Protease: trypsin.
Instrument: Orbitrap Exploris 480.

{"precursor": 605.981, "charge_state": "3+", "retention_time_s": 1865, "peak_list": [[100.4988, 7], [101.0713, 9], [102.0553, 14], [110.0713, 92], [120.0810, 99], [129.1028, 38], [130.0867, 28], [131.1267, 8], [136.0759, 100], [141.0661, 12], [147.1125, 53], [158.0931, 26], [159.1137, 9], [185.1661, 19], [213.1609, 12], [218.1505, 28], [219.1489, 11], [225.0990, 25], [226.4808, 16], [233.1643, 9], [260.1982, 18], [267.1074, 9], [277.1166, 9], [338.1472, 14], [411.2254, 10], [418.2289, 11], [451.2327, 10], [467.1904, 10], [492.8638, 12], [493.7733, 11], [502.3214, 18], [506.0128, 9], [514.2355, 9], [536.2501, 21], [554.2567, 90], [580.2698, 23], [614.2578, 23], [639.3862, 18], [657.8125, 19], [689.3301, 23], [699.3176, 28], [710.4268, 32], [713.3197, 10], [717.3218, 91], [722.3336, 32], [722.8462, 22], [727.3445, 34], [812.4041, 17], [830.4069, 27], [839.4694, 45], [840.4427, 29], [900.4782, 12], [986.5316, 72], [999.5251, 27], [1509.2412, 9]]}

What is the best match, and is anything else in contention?
HSVTEYIFEAHEIIK
Match probability: 0.99

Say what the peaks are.
immonium E 102.06
immonium H 110.07
immonium F 120.08
y(1)-H2O 129.10
y(1)-NH3 130.09
immonium Y 136.08
y(1) 147.11
b(2) 225.10
y(2) 260.20
int. HE 267.11
int. EAH 338.15
y(7)-H2O 2+ 411.23
int. AHEI 451.23
int. EAHE 467.19
y(8) 2+ 493.77
y(4) 502.32
b(5)-H2O 536.25
b(5) 554.26
b(10)-H2O 2+ 580.27
y(5) 639.39
b(11) 2+ 657.81
a(6) 689.33
b(6)-H2O 699.32
y(6) 710.43
b(12)-H2O 2+ 713.32
b(6) 717.32
b(12) 2+ 722.33
b(7)-H2O 812.40
b(7) 830.41
y(7) 839.47
y(8) 986.53

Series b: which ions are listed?
b2, b5, b6, b7, b11 and b12.

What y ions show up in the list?
y1, y2, y4, y5, y6, y7 and y8.